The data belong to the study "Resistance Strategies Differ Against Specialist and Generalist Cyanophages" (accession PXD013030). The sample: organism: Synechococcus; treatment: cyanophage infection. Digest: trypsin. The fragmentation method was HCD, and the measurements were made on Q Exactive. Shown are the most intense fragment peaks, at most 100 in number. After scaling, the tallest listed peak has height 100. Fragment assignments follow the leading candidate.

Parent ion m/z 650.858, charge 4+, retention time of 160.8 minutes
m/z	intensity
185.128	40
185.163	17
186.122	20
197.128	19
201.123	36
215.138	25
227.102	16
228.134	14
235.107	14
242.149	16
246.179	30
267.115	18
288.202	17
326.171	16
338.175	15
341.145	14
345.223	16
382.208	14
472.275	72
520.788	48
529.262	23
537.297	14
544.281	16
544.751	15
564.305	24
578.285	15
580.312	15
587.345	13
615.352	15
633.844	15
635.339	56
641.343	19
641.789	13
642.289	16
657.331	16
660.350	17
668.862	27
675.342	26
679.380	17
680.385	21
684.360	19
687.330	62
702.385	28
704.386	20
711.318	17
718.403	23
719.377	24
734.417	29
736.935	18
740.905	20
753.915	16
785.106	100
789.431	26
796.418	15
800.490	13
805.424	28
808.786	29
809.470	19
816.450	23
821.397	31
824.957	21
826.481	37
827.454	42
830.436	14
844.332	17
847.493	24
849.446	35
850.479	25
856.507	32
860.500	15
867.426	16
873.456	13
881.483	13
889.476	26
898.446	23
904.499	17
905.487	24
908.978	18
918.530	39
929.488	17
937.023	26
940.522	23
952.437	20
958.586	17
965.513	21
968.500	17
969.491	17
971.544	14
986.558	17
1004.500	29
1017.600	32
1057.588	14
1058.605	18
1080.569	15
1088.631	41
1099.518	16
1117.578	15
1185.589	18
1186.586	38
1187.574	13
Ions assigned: 246.179 (y2+ +VK); 472.275 (y4+ +PE); 635.339 (y5+ +Y); 734.417 (y6+ +V); 847.493 (y7+ +L); 918.530 (y8+ +A); 1017.600 (y9+ +V); 1088.631 (y10+ +A); 736.935 (y13++ +AAK(glut)); 965.513 (y18++); 1080.569 (y20++ +MV); 186.122 (a3+)
Possible sequences:
  AAALNMVPTTTGAAK(glut)AVALVYPEVK, probability 30%
  something else, probability 70%